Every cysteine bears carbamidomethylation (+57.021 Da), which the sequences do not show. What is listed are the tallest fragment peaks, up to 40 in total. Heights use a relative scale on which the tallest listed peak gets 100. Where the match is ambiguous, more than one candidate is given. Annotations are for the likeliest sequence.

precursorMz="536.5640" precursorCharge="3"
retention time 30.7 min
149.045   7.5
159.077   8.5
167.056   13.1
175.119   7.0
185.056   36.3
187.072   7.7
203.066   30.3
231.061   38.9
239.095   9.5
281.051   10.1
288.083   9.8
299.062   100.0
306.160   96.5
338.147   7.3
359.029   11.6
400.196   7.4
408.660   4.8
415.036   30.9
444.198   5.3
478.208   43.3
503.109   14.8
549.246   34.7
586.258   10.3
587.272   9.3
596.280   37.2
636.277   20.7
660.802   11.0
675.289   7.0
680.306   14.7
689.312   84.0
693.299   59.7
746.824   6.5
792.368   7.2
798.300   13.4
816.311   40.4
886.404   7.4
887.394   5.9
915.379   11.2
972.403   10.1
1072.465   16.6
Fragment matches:
int. SA: 159.077
y1: 175.119
int. GE: 187.072
a2: 203.066
b2: 231.061
b3: 288.083
y2: 306.160
y7-H2O++: 338.147
int. GEGR: 400.196
b8++: 408.660
y4: 478.208
y5: 549.246
y12-H2O++: 587.272
y12++: 596.280
y6: 636.277
y13++: 660.802
y7-H2O: 675.289
y14-H2O++: 680.306
y14++: 689.312
y7: 693.299
y15++: 746.824
y8: 792.368
b8-H2O: 798.300
b8: 816.311
b9: 915.379
b10: 972.403
Candidate: DDGEGRGEVGSAGDMR
Posterior probability: 99%
Modified residues: none; Matched intensity: 69%; Species: Homo sapiens

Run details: The sample was taken from Homo sapiens. The enzyme used for digestion was trypsin. Fragmented using HCD.